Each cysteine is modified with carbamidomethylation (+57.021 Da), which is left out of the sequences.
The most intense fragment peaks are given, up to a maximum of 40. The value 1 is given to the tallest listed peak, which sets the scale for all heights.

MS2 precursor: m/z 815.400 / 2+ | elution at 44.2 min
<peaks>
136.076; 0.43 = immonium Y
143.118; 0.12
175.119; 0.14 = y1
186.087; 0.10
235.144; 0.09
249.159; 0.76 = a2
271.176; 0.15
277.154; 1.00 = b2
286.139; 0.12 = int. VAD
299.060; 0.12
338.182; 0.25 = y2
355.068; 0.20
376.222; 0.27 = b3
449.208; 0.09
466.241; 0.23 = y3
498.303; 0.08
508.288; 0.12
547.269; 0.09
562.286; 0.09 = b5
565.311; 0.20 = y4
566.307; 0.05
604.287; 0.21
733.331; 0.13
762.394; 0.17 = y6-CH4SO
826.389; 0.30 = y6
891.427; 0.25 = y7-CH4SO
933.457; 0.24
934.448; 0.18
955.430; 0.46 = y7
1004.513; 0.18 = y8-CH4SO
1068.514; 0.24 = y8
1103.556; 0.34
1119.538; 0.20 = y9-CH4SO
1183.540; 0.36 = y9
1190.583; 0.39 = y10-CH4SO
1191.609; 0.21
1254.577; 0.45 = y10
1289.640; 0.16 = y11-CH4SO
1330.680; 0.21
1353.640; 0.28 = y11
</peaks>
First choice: LYVADLENM[Oxidation]VQYR, high
Chemical formula: C72H112N18O23S; Calculated monoisotopic mass: 1628.7868 Da; Share of listed intensity explained: 72%; Protein match: E3 ubiquitin-protein ligase RNF146 (RNF146, Q9NTX7); Position in protein: 144-156; Protein's organism: Homo sapiens; Observed mass: 1628.785 Da; Order not shown by the fragments: L1-Y2, N8-M9

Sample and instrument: Sample organism: Homo sapiens. Fragmentation mode: HCD.